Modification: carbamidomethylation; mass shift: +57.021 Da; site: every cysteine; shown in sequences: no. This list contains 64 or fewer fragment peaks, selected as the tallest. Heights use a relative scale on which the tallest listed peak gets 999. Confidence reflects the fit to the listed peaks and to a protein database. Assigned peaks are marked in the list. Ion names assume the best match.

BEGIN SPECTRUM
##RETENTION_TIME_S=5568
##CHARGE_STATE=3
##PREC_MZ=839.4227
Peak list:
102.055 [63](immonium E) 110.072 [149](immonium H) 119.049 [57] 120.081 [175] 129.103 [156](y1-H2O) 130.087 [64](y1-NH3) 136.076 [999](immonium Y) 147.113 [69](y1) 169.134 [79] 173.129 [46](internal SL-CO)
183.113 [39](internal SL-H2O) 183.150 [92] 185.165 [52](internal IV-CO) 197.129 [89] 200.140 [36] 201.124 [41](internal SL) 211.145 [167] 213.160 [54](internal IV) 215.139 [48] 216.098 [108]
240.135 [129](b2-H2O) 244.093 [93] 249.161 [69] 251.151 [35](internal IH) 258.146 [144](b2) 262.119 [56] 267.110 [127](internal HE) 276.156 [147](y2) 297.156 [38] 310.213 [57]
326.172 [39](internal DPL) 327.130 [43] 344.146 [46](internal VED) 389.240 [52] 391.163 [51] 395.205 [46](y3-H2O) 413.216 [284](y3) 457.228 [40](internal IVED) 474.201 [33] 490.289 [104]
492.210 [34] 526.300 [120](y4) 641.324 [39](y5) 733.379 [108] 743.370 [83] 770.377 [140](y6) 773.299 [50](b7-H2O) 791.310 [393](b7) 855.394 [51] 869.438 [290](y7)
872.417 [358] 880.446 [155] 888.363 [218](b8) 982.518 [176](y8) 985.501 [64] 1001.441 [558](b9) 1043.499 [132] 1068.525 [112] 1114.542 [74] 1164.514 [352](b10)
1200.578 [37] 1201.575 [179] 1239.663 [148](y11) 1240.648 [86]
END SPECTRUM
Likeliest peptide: KEDDTSDPLYIGSLIVEDIHEK, 99%
Molecular formula: C110H174N26O41
Calculated mass: 2515.2330 Da
Mass error: +5.3 ppm
Bond coverage: 14 of 21
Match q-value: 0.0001
Residues the ladder does not order: K1-E2, D3-D7, G12-L14
Further peaks fit a co-eluting peptide: LPVFGNDEITNLSAYFNETIEK, 3+, precursor 838.76. Ions: 211.145: b2; 310.213: b3; 389.240: y3; 490.289: y4; 733.379: y6; 743.370: b7; 872.417: b8; 880.446: y7; 985.501: b9; 1114.542: y9; 1201.575: y10

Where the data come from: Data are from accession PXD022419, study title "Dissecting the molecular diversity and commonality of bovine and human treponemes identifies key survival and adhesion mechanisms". Sample details: organism: Treponema sp. T19; material: cell pellet. The sample was digested using trypsin. The instrument used was Q Exactive.